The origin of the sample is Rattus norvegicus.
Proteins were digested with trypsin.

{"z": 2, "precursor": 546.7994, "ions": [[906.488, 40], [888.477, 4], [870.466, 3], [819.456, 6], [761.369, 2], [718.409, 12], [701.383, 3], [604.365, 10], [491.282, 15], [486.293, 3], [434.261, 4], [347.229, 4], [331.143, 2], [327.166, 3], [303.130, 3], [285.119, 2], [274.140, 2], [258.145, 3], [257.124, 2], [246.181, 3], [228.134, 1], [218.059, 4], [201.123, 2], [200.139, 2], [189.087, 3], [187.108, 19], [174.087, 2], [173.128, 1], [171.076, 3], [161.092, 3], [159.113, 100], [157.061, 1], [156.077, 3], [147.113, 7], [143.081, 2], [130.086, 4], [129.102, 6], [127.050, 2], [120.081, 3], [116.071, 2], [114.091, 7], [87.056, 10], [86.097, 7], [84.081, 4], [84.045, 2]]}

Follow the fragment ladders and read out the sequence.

The precursor at m/z 546.7994 with charge 2+ has a neutral mass of 1091.584 Da.

The y ions, taken from the C-terminus, build up from water plus a proton (19.018):
y1 147.113: +128.095 = K
y2 246.181: +99.068 = V
y3 347.229: +101.048 = T
y4 434.261: +87.032 = S
y5 491.282: +57.021 = G
y6 604.365: +113.083 = L/I
y7 718.409: +114.044 = N
y8 819.456: +101.047 = T
y9 906.488: +87.032 = S
From the final y ion to the full peptide (MH+): 186.10 = a gap (could be S + V, in either order)

b ions: N-terminus first, starting mass one proton (1.007):
b2 187.108: +186.101 = a gap (could be S + V, in either order)
b3 274.140: +87.032 = S

Partial sequence: [186.101 Da]STNLGSTVK. Each L may be isoleucine.

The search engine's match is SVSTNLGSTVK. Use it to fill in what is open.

186.101 = SV (calculated 186.100)
Whole peptide: calculated 1091.582 Da, measured 1091.584.

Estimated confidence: 99%
Peaks accounted for: 84.08 imm. K-NH3, 86.10 imm. L/I, 87.06 imm. N, 129.10 y1-H2O+, 130.09 y1-NH3+, 147.11 y1+, 159.11 a2+, 161.09 internal ST-CO, 171.08 internal ST-H2O, 173.13 internal TV-CO, 187.11 b2+, 189.09 internal ST, 200.14 internal NL-CO, 201.12 internal TV, 228.13 internal NL, 246.18 y2+, 258.15 internal LGS, 274.14 b3+, 285.12 internal STN-H2O, 303.13 internal STN, 347.23 y3+, 434.26 y4+, 491.28 y5+, 604.37 y6+, 701.38 y7-NH3+, 718.41 y7+, 819.46 y8+, 888.48 y9-H2O+, 906.49 y9+